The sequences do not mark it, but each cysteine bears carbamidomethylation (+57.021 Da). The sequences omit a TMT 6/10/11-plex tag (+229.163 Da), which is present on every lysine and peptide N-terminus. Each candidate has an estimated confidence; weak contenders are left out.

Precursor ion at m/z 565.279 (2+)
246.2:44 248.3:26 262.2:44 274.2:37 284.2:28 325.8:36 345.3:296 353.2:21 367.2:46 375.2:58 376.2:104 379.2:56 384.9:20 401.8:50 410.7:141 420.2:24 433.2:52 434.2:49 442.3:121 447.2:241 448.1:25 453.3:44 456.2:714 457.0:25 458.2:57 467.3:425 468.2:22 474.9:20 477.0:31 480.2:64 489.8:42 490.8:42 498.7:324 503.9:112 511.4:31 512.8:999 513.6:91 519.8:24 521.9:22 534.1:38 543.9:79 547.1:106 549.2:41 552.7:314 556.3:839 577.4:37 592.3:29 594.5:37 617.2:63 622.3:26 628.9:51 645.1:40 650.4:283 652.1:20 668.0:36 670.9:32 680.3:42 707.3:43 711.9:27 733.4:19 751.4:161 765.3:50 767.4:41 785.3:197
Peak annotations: b1+ 345.3, b5++ 376.2, y3+ 379.2, b2+ 442.3, b6++ 456.2, y4+ 480.2, b7++ 512.8, prec-H2O++ 556.3, y5+ 617.2, b4+ 650.4, b5-H2O+ 733.4, b5+ 751.4, y7-H2O+ 767.4, y7+ 785.3
Peptide: DPAHTCLS
P(correct): 0.98
Modifications: only the fixed ones | Elemental formula: C44[13C]4H77N12[15N]O16S | Calculated monoisotopic mass: 1128.5436 Da | Matched intensity: 55% | Bonds covered: 7 of 7 | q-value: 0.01 | Source protein: G domain-containing protein (PAPYR_382, A0ABQ8UYD6) | Location: 500-507 | Protein's organism: Paratrimastix pyriformis | Measured neutral mass: 1128.543 Da

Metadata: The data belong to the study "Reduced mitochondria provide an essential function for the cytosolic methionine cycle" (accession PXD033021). The sample was obtained from Paratrimastix pyriformis. Recorded for this sample: material: cells; tmt channels: differential centrifugation subcellular fractions (LOPIT). The protein sample was treated with trypsin for digestion. How were the spectra acquired? On Orbitrap Fusion, using CID. Fragment tolerance: 0.5 m/z.